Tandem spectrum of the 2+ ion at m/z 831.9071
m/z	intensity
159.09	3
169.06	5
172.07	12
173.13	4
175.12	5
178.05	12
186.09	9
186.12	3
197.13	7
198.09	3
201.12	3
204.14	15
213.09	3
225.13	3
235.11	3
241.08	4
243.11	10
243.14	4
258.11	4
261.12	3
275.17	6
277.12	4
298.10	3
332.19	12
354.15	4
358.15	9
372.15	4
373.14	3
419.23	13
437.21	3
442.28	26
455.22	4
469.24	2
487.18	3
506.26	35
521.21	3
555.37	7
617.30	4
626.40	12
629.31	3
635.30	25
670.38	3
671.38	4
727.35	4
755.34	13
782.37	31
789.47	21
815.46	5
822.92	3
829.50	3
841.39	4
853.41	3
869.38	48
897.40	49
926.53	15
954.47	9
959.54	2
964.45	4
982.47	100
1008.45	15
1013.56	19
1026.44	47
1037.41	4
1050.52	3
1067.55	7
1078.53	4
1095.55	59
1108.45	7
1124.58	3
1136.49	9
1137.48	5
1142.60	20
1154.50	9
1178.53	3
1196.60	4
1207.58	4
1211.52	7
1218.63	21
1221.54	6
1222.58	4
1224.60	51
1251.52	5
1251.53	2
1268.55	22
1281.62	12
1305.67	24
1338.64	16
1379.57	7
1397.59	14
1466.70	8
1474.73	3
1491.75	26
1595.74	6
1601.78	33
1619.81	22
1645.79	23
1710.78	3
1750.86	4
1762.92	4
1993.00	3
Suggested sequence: [+43.0058]-QWYESHYALPLGR (0.90)
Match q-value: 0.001
Measured neutral mass: 1661.800 Da
Order not shown by the fragments: P10-G12
Peak identities: 159.09 = imm. W | 172.07 = b1 | 175.12 = y1 | 358.15 = b2 | 442.28 = y4 | 555.37 = y5 | 626.40 = y6 | 789.47 = y7 | 926.53 = y8 | 1013.56 = y9 | 1037.41 = b7 | 1108.45 = b8 | 1142.60 = y10 | 1221.54 = b9 | 1305.67 = y11 | 1474.73 = y12-NH3 | 1491.75 = y12

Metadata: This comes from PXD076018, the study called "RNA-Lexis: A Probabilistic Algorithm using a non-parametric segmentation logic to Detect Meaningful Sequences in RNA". Organism of origin: Homo sapiens. Enzyme used for proteolysis: trypsin. The mass spectrometer was Orbitrap Exploris 480. Peaks come from MaxQuant's processed lists, in which most multiply charged fragments are given as 1+.